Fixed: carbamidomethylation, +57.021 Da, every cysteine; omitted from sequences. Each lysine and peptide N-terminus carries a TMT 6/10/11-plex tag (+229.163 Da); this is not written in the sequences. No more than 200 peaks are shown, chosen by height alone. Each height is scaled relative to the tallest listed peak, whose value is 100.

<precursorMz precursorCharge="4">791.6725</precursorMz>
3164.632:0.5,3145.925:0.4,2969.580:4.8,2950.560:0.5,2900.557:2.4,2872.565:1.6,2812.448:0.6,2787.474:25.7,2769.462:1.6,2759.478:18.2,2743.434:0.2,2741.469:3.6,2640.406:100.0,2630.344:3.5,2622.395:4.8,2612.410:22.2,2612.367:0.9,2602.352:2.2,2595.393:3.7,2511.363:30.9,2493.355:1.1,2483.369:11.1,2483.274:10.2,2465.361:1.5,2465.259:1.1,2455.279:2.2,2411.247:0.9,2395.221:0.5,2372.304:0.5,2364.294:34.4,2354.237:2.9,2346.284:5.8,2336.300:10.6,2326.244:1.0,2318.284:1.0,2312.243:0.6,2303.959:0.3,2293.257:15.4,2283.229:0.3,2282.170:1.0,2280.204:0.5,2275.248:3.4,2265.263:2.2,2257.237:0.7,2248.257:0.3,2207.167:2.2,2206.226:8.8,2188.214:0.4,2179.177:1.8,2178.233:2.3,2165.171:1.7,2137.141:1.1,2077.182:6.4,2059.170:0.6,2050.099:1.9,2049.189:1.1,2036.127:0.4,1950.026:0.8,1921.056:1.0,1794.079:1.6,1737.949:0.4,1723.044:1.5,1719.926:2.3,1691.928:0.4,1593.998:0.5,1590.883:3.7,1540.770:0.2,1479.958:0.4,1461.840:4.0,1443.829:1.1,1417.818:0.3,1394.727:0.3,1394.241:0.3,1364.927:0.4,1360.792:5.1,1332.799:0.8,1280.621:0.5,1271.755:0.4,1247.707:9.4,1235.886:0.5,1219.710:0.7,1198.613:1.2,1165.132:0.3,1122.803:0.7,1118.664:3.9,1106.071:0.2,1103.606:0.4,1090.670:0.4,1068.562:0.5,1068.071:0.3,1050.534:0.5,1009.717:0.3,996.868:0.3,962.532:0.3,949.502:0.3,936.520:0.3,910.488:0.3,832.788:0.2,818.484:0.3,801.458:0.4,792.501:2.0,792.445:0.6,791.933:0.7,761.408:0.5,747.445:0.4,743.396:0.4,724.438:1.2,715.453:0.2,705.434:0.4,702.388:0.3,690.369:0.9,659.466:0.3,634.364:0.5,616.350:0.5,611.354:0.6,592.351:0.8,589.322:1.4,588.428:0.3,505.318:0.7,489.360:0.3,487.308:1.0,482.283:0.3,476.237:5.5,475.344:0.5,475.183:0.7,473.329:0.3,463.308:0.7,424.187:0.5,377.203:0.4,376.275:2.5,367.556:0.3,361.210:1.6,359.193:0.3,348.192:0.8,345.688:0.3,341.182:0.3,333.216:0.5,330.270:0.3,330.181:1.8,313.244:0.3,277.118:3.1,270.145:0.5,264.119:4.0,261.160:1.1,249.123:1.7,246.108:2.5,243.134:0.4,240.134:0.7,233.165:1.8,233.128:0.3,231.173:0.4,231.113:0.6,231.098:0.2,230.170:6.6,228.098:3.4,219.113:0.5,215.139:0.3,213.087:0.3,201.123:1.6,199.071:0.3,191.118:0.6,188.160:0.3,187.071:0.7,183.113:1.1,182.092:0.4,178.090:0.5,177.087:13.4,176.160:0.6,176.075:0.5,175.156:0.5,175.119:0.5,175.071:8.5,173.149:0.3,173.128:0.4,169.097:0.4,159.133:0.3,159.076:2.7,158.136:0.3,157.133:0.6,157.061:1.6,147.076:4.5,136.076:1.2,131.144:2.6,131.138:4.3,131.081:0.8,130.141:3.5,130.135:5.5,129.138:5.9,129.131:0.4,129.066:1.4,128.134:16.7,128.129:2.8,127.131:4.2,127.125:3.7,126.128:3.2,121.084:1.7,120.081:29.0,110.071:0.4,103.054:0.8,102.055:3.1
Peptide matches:
- MDLTAKELTEEKESAFEFLSSA (confidence 99%)
Formula: C132[13C]12H230N27[15N]3O46S
Precursor mass error: -0.2 ppm
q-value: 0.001
Protein's organism: Homo sapiens
Observed mass: 3162.661 Da
Assignments: 177.087 is y2, 264.119 is y3, 377.203 is y4, 361.210 is b1, 476.237 is b2, 589.322 is b3, 690.369 is b4, 761.408 is b5, 1118.664 is b6, 1247.707 is b7, 1360.792 is b8, 1461.840 is b9, 1590.883 is b10, 1719.926 is b11, 2077.182 is b12, 2206.226 is b13, 1103.606 is b13 2+, 2293.257 is b14, 2364.294 is b15, 2511.363 is b16, 2640.406 is b17, 2787.474 is b18, 1394.241 is b18 2+, 2900.557 is b19, 159.076 is y2-H2O, 246.108 is y3-H2O, 359.193 is y4-H2O, 743.396 is b5-H2O, 1443.829 is b9-H2O, 2059.170 is b12-H2O, 2188.214 is b13-H2O, 2275.248 is b14-H2O, 2346.284 is b15-H2O, 2493.355 is b16-H2O, 2622.395 is b17-H2O, 2769.462 is b18-H2O, 2969.580 is b20-H2O, 333.216 is a1, 1090.670 is a6, 1219.710 is a7, 1332.799 is a8, 1691.928 is a11, 2049.189 is a12, 2178.233 is a13, 2265.263 is a14, 2336.300 is a15, 2483.369 is a16, 2612.410 is a17, 2759.478 is a18, 2872.565 is a19, 147.076 is internal SS-CO, 157.061 is internal SS-H2O, 173.128 is internal LS-CO, 175.071 is internal SS, 183.113 is internal LS-H2O, 191.118 is internal AF-CO, 201.123 is internal LS, 213.087 is internal TE-H2O, 215.139 is internal LT, 219.113 is internal AF, 231.098 is internal TE, 233.165 is internal FL-CO, 243.134 is internal EL, 249.123 is internal FE-CO, 261.160 is internal FL, 277.118 is internal FE, 330.181 is internal FLS-H2O, 348.192 is internal FLS, 424.187 is internal FEF, 487.308 is internal KE, 616.350 is internal EEK, 102.055 is Imm-E, 120.081 is Imm-F, 230.170 is tag ion, 126.128 is tag reporter, 127.125 is tag reporter, 127.131 is tag reporter, 128.129 is tag reporter, 128.134 is tag reporter, 129.131 is tag reporter, 129.138 is tag reporter, 130.135 is tag reporter, 130.141 is tag reporter, 131.138 is tag reporter, 131.144 is tag reporter, 121.084 is Imm-F M+1, 176.075 is internal SS M+1, 178.090 is y2 M+1, 231.173 is tag ion M+1

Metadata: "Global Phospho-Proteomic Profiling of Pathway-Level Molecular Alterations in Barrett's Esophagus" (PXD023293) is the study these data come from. Sampled organism(s): Homo sapiens. Sample conditions: material: esophageal biopsy; multiplexed: Barrett's esophagus, paired adjacent normal and non-Barrett's control biopsies. Proteolytic enzyme: trypsin. Mass spectrometer: Q Exactive HF-X. Peaks come from MaxQuant's processed lists, in which most multiply charged fragments are given as 1+.